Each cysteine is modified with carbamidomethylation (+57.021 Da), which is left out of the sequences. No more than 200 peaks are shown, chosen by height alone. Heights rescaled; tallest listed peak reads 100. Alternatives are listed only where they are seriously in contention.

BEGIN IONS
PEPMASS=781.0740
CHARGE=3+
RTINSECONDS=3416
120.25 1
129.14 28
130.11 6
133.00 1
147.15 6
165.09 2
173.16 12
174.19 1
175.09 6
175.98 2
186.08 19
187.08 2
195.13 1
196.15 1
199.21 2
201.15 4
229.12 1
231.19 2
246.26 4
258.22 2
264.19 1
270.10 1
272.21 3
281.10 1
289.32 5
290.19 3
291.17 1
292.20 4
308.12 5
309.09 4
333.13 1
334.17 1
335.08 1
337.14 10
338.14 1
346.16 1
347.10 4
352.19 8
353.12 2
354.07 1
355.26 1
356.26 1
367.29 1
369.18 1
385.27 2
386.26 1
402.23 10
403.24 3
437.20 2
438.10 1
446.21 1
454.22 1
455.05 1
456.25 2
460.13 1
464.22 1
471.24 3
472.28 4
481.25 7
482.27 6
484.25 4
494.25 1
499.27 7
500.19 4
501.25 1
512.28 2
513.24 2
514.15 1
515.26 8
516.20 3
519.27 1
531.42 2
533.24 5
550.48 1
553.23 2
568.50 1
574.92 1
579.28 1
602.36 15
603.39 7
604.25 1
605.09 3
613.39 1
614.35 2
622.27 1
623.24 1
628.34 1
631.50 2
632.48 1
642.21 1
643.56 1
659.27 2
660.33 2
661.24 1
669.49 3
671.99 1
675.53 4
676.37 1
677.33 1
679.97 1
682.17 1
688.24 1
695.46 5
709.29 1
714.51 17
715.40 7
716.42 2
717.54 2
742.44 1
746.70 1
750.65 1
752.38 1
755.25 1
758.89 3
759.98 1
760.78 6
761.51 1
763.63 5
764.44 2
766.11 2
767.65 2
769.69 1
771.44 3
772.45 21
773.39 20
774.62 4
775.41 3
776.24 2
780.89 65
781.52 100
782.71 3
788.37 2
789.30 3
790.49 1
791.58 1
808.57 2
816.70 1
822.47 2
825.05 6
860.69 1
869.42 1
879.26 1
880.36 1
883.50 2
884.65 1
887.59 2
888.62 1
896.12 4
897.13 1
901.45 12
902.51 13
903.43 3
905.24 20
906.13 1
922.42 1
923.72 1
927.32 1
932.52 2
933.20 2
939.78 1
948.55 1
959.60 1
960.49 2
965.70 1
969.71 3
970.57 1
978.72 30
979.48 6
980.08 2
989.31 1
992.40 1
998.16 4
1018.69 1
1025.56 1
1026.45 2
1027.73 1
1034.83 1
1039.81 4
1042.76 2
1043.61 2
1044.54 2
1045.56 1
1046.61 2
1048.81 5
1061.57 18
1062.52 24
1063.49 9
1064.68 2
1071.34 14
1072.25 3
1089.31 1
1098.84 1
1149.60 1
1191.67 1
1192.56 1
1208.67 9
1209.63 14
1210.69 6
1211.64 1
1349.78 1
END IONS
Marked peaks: 129.14 [y(1)-H2O], 147.15 [y(1)], 173.16 [a(2)], 201.15 [b(2)], 246.26 [y(2)], 258.22 [b(3)], 515.26 [b(5)-H2O], 533.24 [b(5)], 675.53 [y(13)²⁺], 709.29 [y(7)], 714.51 [y(20)³⁺], 760.78 [y(15)²⁺], 822.47 [b(7)], 825.05 [y(16)²⁺], 905.24 [y(17)²⁺], 922.42 [y(9)], 978.72 [y(18)²⁺], 992.40 [b(9)], 998.16 [b(19)²⁺], 1048.81 [b(20)²⁺], 1061.57 [b(10)-H2O], 1062.52 [b(10)-NH3 or y(20)-NH3²⁺], 1071.34 [y(20)²⁺], 1149.60 [y(11)], 1192.56 [b(11)], 1349.78 [y(13)]
Peptide matches:
#1 SLGKFCEGLSILNRGSSGMTVK [99%]
Mass error: +3.1 ppm
Intensity explained: 25%
Bond coverage: 13 of 21
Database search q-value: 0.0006
Residues whose order the peaks leave open: S1-L2, G8-L9, S10-I11, L12-N13, R14-G15, S16-M19

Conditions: The sample analysed here came from Sus scrofa domesticus. The study asks which proteins in seminal plasma extracellular vesicles relate to sperm motility in boars. Eight Duroc boars were split into high and low sperm motility groups (four each), and vesicle proteomes were compared by label-free LC-MS/MS alongside whole-transcriptome sequencing. Extracellular vesicles isolated by differential ultracentrifugation and 0.22 µm filtration; lysed in 8 M urea, trypsin digested; nano-LC C18 75 min gradient on UltiMate 3000 coupled to Orbitrap Fusion Lumos, positive mode, data-dependent acquisition. Experimental condition: strain: Duroc; material: seminal plasma extracellular vesicles; method: nano-LC C18, Orbitrap Fusion Lumos, positive mode, data-dependent acquisition. Enzymatic digestion was performed using trypsin. Peptides were fragmented with HCD. Fragment masses are of low resolution, good to about 0.5 m/z.